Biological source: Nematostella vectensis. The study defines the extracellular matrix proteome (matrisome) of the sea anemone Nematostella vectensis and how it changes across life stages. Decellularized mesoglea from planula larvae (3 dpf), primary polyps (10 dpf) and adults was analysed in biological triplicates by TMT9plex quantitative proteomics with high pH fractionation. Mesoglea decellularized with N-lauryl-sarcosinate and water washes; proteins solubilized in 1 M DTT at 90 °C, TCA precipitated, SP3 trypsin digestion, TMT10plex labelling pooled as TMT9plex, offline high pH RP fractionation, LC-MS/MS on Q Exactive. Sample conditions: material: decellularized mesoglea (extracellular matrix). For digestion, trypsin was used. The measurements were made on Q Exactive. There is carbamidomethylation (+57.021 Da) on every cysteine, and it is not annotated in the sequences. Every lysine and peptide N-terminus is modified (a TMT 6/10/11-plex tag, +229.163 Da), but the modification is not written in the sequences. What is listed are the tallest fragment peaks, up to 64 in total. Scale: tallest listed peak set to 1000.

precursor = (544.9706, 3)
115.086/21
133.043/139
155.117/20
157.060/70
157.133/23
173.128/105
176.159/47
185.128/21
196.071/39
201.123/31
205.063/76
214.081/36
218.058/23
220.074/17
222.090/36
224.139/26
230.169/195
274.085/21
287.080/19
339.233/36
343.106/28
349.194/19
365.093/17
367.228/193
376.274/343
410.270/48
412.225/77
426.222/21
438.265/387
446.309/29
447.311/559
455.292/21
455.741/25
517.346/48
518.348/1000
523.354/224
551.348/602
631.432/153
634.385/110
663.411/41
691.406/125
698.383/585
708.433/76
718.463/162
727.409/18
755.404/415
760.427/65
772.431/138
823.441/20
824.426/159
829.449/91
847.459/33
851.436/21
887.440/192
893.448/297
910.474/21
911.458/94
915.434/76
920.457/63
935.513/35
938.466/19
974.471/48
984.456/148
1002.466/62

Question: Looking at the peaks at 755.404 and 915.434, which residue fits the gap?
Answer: Spacing 160.030 -> cysteine (C) with carbamidomethylation, residue mass 160.031.

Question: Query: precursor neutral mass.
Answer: Taking the proton mass 1.00728 off the m/z and then multiplying by 3 gives 1631.890 Da.

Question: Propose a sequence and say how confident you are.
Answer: HALM[+15.9949]GCSIAAK (high, 99%)

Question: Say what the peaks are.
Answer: C(cam) immonium (133.043), AL-CO internal (157.133), SI-CO internal (173.128), AL internal (185.128), SI internal (201.123), M[+15.9949]G internal (205.063), GC internal (218.058), tag ion (230.169), a1+ (339.233), M[+15.9949]GC internal (365.093), b1+ (367.228), y1+ (376.274), a2+ (410.270), b2+ (438.265), y2+ (447.311), y3+ (518.348), a3+ (523.354), b3+ (551.348), y4+ (631.432), b4-CH4SO+ (634.385), b5-CH4SO+ (691.406), b4+ (698.383), y5+ (718.463), a5+ (727.409), b5+ (755.404), b6-CH4SO+ (851.436), a6+ (887.440), b6+ (915.434), y7+ (935.513), b7-CH4SO+ (938.466), a7+ (974.471), b7-H2O+ (984.456), b7+ (1002.466)

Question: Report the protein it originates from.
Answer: Uncharacterized protein (NEMVEDRAFT_v1g243450, A7S7W7), residues 208 to 218.